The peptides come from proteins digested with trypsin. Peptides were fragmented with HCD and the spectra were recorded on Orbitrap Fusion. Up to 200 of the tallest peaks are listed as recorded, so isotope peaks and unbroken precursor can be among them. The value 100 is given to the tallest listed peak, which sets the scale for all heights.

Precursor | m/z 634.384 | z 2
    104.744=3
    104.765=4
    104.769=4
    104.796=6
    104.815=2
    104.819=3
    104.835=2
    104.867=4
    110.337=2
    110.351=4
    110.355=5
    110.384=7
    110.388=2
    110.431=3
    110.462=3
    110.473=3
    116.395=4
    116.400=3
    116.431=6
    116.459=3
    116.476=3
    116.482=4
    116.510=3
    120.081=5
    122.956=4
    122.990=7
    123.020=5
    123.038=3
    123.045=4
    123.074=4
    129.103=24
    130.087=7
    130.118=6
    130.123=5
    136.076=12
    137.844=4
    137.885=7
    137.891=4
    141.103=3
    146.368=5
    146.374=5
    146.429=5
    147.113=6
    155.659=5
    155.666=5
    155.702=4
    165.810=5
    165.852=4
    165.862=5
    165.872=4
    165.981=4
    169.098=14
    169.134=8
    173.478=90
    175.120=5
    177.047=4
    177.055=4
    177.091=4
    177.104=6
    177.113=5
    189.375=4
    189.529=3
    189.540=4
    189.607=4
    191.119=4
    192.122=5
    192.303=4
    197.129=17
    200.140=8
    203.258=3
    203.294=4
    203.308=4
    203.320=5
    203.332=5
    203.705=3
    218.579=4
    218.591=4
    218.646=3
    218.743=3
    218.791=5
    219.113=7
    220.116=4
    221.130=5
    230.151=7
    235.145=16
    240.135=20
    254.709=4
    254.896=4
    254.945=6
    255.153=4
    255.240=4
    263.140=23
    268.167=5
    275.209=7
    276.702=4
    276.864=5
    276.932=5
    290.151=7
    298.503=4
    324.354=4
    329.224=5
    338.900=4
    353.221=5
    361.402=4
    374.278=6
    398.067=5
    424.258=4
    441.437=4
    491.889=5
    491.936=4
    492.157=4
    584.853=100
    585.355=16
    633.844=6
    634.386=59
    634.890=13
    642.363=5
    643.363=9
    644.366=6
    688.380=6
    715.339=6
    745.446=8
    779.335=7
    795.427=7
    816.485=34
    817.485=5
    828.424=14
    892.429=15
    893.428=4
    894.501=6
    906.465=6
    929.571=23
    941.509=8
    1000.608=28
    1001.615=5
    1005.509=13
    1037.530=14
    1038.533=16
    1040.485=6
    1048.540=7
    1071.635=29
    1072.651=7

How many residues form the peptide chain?
12 amino acid residues.

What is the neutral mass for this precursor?
1266.753 Da, found by subtracting 1.00728 from the m/z and multiplying the difference by 2.

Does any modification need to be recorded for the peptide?
Modifications to report: none.

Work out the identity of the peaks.
* 129.103 = y1-H2O
* 130.087 = y1-NH3
* 147.113 = y1
* 169.134 = a2
* 197.129 = b2
* 240.135 = internal-PAA
* 268.167 = b3
* 275.209 = y2
* 353.221 = internal-PAAL
* 374.278 = y3
* 424.258 = internal-PAALA
* 584.853 = y11++
* 585.355 = y11++ 13C
* 634.386 = parent++
* 634.890 = parent++ 13C
* 745.446 = y6
* 816.485 = y7
* 817.485 = y7 13C
* 894.501 = b9
* 929.571 = y8
* 1000.608 = y9
* 1001.615 = y9 13C

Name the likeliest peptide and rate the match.
  VPAALAEELVKK, 99%

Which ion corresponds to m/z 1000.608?
The ion observed at m/z 1000.608 is y9. It represents the last 9 residues (ALAEELVKK), charge 1+.

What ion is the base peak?
You are looking at y11++ at m/z 584.853, which corresponds to the last 11 residues (PAALAEELVKK), charge 2+.

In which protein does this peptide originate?
Elongation factor G (fusA, Q72CI3), residues 678 to 689.

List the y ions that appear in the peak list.
y1, y2, y3, y6, y7, y8, y9 and y11.